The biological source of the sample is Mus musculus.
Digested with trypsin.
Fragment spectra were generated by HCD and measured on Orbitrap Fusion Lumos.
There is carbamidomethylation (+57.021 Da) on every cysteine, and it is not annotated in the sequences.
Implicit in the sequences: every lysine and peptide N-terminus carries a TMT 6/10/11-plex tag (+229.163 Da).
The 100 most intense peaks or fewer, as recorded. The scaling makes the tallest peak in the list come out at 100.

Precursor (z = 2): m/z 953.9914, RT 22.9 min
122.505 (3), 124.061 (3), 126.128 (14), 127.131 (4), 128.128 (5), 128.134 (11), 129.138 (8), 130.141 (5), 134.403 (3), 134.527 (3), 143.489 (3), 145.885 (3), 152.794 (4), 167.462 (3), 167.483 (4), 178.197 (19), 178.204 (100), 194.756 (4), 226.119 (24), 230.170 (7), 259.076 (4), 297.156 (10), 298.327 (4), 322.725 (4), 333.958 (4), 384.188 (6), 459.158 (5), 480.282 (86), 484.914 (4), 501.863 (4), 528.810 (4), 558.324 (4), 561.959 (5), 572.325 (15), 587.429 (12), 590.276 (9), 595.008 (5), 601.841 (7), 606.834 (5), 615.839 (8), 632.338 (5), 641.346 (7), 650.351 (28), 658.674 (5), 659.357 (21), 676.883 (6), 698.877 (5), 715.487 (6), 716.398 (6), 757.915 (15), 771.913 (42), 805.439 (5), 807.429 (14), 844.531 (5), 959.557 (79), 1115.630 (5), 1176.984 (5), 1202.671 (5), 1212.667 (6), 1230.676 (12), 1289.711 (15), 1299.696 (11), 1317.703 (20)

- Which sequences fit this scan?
  - KQEDPSSSPQASTS (99%)

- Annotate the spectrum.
  m/z 126.128: reporter
m/z 127.131: reporter
m/z 128.128: reporter
m/z 128.134: reporter
m/z 129.138: reporter
m/z 130.141: reporter
m/z 230.170: cleaved tag
m/z 297.156: internal-PQA
m/z 384.188: internal-SPQA
m/z 587.429: b1
m/z 590.276: y6
m/z 606.834: b7-H2O 2+
m/z 615.839: b7 2+
m/z 650.351: b8-H2O 2+
m/z 659.357: b8 2+
m/z 698.877: b9-H2O 2+
m/z 715.487: b2
m/z 771.913: b10 2+
m/z 807.429: b11 2+
m/z 844.531: b3
m/z 959.557: b4
m/z 1202.671: a7
m/z 1212.667: b7-H2O
m/z 1230.676: b7
m/z 1289.711: a8
m/z 1299.696: b8-H2O
m/z 1317.703: b8

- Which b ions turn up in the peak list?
  b1, b2, b3, b4, b7, b8, b10 and b11.